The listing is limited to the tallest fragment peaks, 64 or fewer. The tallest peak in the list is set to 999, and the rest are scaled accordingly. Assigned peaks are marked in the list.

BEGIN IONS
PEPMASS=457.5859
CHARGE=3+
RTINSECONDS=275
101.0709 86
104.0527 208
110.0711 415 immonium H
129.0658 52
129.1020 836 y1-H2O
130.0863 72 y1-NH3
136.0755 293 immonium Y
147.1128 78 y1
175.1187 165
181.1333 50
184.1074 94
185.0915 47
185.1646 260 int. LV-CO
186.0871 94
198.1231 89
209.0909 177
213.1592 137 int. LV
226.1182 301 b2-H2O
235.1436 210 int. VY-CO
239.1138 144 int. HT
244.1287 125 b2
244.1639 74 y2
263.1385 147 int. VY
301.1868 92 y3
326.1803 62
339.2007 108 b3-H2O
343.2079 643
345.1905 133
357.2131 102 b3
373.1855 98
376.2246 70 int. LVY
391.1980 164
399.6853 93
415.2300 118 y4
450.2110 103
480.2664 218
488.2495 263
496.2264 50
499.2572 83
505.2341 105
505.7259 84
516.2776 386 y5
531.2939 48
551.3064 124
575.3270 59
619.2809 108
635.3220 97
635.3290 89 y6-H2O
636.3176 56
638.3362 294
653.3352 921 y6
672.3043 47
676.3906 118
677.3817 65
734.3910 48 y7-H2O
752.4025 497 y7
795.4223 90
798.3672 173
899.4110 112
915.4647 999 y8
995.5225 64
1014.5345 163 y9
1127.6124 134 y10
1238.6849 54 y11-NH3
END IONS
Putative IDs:
1. DKLVYVHTNGPK, probability 0.99
Calculated monoisotopic mass: 1369.7354 Da; Precursor mass error: +0.3 ppm; Explained intensity: 60%
Another precursor seems to contribute: KFDPMGQQTC(+57.02)SAHPAR, 4+, precursor 458.47. Ions: y1 175.1187, y3 343.2079, b3 391.1980, y4 480.2664, b4 488.2495, y5 551.3064, y6 638.3362, y7 798.3672, y8 899.4110

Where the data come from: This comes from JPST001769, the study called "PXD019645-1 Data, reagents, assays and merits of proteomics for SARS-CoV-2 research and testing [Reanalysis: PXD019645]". The protease here was trypsin. The peptides were measured on Orbitrap Fusion Lumos.